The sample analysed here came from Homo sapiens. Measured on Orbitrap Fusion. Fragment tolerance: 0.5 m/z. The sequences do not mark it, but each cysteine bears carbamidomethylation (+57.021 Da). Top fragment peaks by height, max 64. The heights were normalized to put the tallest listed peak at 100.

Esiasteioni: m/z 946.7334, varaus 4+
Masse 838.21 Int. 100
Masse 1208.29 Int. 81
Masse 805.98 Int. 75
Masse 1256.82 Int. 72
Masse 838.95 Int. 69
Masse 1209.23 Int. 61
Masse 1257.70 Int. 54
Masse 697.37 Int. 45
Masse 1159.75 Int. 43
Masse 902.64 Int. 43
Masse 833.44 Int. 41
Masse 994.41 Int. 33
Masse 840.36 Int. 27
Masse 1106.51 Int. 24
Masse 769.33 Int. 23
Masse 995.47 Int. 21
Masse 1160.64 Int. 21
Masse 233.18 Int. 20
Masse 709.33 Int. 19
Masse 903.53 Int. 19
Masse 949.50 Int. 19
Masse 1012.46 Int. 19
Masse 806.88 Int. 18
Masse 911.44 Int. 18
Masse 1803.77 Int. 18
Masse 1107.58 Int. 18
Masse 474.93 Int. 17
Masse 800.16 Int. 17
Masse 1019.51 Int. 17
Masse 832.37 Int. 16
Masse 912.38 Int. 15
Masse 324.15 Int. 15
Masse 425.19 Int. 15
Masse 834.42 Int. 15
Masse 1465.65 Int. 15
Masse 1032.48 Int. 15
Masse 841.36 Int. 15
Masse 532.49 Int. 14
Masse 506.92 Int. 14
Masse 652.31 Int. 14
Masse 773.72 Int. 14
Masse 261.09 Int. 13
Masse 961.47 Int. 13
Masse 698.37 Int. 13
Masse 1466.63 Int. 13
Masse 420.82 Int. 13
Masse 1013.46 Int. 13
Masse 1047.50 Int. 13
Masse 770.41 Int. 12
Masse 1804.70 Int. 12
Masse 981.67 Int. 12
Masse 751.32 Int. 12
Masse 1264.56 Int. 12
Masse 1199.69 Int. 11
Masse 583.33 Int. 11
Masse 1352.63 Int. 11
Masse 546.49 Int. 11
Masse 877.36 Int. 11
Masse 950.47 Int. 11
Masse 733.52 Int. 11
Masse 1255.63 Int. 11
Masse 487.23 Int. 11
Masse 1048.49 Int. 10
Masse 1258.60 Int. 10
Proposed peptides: no reliable match